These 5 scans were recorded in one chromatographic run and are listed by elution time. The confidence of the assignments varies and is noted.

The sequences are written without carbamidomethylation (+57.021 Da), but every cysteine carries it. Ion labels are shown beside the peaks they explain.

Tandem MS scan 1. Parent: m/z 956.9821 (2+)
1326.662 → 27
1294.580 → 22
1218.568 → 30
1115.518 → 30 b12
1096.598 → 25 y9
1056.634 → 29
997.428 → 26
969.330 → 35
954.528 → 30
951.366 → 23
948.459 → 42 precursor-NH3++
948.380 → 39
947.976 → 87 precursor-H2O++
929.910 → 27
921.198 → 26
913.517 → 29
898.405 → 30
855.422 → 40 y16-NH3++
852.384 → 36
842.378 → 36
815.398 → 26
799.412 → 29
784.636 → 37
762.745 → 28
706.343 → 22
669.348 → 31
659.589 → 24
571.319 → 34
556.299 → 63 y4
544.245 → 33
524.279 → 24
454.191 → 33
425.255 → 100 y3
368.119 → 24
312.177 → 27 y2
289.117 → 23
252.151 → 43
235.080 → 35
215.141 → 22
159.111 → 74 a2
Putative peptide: SVGGSSLNDGQIELMLHR
Confidence: highly likely
Other candidates: nothing close
Chemical formula: C79H133N25O28S; Monoisotopic mass: 1911.9473 Da; Mass error: +1.2 ppm; Backbone bonds with an ion: 5 of 17; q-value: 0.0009; Protein: alpha-mannosidase (L484_008682, W9R0T3); Measured neutral mass: 1911.950 Da

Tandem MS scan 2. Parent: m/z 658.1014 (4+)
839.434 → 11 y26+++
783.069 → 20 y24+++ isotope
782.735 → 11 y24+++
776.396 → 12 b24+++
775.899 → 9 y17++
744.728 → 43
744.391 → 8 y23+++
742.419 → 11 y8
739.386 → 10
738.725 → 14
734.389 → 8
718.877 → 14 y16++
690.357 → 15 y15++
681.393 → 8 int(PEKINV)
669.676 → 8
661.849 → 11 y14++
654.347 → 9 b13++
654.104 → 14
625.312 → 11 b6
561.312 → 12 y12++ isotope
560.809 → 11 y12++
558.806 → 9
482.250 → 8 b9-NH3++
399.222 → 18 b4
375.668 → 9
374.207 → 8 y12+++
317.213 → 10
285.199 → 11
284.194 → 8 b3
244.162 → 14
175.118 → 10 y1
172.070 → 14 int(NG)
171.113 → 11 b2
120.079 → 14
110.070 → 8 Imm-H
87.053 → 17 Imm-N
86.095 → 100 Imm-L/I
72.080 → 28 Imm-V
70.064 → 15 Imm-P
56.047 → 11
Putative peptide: LGLDPEKINVNGGAMAIGHPLGATGAR
Confidence: almost certain
Other candidates: nothing close
Chemical formula: C113H189N35O35S; Monoisotopic mass: 2628.3806 Da; Mass error: -1.6 ppm; Backbone bonds with an ion: 13 of 26; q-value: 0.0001; Protein: acetyl-CoA C-acyltransferase (L484_017921, W9RJR4); Measured neutral mass: 2628.376 Da

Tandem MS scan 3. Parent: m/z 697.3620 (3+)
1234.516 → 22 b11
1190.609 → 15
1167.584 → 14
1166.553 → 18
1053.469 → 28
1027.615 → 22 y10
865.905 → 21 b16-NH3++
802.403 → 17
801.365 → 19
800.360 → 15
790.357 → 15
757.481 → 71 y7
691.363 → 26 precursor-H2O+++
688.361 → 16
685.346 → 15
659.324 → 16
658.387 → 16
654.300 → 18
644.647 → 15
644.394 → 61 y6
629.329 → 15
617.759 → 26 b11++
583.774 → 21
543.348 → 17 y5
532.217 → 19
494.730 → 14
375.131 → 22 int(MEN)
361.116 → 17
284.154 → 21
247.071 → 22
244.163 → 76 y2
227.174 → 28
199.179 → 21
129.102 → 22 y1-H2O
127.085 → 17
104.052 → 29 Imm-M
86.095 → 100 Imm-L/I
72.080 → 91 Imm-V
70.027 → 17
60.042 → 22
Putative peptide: MEEVRASMENGVLTVTVPK
Confidence: highly likely
Other candidates: nothing close
Chemical formula: C88H152N24O30S2; Monoisotopic mass: 2089.0548 Da; Mass error: +4.5 ppm; Backbone bonds with an ion: 6 of 18; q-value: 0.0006; Protein: SHSP domain-containing protein (L484_000756, W9R7P7); Measured neutral mass: 2089.064 Da

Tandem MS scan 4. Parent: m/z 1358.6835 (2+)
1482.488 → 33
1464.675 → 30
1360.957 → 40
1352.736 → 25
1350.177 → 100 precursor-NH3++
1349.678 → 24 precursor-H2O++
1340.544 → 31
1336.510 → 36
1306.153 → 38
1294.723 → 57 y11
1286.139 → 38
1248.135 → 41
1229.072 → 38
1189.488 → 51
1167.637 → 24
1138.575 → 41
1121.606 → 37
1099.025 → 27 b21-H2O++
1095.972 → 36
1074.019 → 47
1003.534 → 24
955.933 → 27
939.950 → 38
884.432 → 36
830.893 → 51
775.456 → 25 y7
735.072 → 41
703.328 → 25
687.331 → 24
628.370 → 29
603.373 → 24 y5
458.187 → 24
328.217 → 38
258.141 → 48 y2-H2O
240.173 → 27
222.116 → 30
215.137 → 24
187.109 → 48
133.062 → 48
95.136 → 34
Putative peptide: AQGYSVGSSLVEEDKYDLATTLLEK
Confidence: about even
Other candidates: nothing close
Measured neutral mass: 2715.352 Da

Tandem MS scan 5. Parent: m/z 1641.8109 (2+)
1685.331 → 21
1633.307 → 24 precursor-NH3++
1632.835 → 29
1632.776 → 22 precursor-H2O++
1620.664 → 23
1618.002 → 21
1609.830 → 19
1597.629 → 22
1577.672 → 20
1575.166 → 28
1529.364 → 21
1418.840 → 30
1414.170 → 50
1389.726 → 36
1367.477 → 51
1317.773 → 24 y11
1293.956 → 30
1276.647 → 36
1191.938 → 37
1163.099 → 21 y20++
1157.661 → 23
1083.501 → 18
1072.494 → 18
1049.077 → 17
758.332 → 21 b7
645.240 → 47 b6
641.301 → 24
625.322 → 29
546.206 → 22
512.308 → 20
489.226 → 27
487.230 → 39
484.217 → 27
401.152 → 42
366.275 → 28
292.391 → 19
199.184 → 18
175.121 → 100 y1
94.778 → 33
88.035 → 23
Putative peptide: [Gln->pyro-Glu]-QAFDEAIAELDTLGEESYKDSTLIMQLLR
Confidence: about even
Other candidates: nothing close
Measured neutral mass: 3281.607 Da

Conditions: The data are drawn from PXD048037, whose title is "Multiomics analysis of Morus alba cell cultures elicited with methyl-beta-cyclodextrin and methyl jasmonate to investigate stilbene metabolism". The sample was taken from Morus alba. Proteolysis: trypsin. Acquired on 6550 iFunnel Q-TOF LC/MS with CID.